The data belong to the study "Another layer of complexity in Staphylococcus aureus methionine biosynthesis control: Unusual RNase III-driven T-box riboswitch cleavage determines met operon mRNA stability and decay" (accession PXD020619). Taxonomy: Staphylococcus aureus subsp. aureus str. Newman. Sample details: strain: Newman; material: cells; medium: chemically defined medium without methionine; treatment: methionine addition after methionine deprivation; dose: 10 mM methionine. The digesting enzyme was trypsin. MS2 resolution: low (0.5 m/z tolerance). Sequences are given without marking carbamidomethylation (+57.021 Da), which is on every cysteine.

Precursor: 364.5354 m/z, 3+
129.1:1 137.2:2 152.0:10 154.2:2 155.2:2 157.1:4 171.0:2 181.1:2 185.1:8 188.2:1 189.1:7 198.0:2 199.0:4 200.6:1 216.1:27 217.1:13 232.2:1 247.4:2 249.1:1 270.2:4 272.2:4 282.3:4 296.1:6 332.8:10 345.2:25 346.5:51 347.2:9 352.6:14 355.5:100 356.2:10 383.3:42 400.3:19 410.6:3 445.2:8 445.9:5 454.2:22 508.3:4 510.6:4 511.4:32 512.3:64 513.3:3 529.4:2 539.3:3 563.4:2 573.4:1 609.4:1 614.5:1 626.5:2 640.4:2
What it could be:
- AIK[Label:13C(6)15N(2)]GNAEQSR[Label:13C(6)15N(4)]: 0.98
Mods: a heavy SILAC label on K3 and a heavy SILAC label on R10
Calculated monoisotopic mass: 1090.5850 Da
Intensity explained: 40%
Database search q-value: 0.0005
Protein: Amino acid ABC transporter, amino acid-binding protein (NWMN_2313, A0A0H3KAB2)
Order not fixed by the main ion series: A1-A6, S9-R10
Fragment ions: 272.2 y2, 400.3 y3, 529.4 y4, 563.4 b6, 282.3 b6++, 346.5 b7++, 410.6 b8++, 383.3 y3-NH3, 512.3 y4-NH3, 157.1 a2, 454.2 y8++ or b9++, 513.3 y4-NH3 isotope